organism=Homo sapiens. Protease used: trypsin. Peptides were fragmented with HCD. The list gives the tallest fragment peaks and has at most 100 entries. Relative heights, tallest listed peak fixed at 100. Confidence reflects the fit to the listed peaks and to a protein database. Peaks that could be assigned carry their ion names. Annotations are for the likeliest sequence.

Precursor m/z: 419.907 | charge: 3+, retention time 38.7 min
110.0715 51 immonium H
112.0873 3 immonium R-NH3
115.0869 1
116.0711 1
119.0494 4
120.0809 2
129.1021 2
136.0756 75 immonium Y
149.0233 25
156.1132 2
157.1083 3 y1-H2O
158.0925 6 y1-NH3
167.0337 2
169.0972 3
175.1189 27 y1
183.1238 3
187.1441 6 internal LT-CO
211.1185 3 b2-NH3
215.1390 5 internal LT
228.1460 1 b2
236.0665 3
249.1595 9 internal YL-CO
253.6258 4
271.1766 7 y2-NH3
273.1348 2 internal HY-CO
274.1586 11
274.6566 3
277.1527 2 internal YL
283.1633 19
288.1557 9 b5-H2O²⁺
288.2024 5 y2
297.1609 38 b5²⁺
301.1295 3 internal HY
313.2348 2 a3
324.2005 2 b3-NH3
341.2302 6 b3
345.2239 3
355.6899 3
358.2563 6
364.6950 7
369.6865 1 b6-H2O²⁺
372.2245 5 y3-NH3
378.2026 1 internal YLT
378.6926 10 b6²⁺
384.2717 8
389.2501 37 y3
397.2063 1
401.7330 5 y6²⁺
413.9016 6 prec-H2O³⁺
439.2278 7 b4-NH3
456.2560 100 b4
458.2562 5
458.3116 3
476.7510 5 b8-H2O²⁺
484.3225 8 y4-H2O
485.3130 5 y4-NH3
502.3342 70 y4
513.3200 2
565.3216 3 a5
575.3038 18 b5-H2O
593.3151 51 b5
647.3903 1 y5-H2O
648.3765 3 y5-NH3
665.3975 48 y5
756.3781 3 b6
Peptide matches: {"RALDHYLTLR": "99%"}
PTMs: none | Molecular formula: C56H92N18O15 | Explained intensity: 84% | Protein match: Sodium channel modifier 1 (SCNM1, Q9BWG6) | Location: 188-197 | Neutral mass: 1256.699 Da | Order not fixed by the main ion series: R1-A2